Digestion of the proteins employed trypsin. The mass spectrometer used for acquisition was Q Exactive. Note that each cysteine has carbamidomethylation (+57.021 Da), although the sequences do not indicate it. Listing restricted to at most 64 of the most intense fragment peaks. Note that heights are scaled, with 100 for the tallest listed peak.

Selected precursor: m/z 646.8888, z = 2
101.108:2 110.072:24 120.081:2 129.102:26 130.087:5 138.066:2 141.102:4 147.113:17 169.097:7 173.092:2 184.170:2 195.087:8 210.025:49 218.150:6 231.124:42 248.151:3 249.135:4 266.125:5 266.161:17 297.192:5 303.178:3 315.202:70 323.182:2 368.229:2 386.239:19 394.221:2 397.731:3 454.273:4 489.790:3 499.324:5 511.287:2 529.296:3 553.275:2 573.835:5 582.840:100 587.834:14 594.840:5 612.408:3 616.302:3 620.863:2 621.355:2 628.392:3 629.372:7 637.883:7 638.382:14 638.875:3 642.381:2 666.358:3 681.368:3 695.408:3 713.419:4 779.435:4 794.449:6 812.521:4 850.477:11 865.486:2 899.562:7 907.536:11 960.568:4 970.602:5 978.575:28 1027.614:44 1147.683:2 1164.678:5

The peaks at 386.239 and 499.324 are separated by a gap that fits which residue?
The gap is 113.085, which matches leucine or isoleucine (L/I), residue mass 113.084.

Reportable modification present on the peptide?
No, nothing to report.

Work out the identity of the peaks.
101.108,a1+
110.072,H immonium
129.102,y1-H2O+
130.087,y1-NH3+
141.102,AP-CO internal
147.113,y1+
169.097,AP internal
195.087,HG internal
218.150,y2+
248.151,b2-H2O+
249.135,b2-NH3+
266.125,HGA internal
266.161,b2+
297.192,y3-H2O+
315.202,y3+
323.182,b3+
368.229,y4-H2O+
386.239,y4+
394.221,b4+
397.731,b8++
454.273,b9++
489.790,b10++
499.324,y5+
573.835,b12++
582.840,y12++
612.408,y6+
637.883,precursor-H2O++
638.382,precursor-NH3++
681.368,b7+
794.449,b8+
812.521,y8+
899.562,y9+
907.536,b9+
960.568,b10-H2O+
970.602,y10+
978.575,b10+
1027.614,y11+
1164.678,y12+

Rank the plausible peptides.
KHGASTVLLAPAK, 0.99

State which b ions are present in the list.
b2, b3, b4, b7, b8, b9, b10 and b12.